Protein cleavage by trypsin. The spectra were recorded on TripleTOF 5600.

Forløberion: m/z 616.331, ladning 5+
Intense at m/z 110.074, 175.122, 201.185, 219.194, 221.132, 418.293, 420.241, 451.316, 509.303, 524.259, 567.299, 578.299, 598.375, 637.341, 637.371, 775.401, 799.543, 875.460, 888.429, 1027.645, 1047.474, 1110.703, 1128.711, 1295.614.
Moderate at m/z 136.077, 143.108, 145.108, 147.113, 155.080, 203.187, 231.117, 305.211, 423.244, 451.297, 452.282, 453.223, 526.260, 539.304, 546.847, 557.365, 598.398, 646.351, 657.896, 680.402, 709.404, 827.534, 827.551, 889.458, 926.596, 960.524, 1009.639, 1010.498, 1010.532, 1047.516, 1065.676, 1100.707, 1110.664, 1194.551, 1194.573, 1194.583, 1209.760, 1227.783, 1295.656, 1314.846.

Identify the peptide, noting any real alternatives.
[iTRAQ8plex]-LRPGVVTTVSPGSNITFGDTHLAMFR, probability 0.99

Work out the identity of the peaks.
175.122 → y1
305.211 → tag ion
418.293 → b1
453.223 → y3
524.259 → y4
557.365 → b2-NH3
637.341 → y5
657.896 → b10^2
799.543 → a5
827.534 → b5
875.460 → y7
926.596 → b6
1009.639 → b7-H2O
1027.645 → b7
1047.516 → y9
1100.707 → a8
1110.703 → b8-H2O
1128.711 → b8
1194.573 → y10
1209.760 → b9-H2O
1227.783 → b9
1295.614 → y11

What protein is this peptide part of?
FHA domain-containing protein (Ahy_B04g068997, A0A444ZBC4), residues 153 to 178; number of other genes with the same peptide: 1.

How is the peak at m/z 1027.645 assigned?
m/z 1027.645 is identified as b7, representing the first 7 residues (LRPGVVT), charge 1+.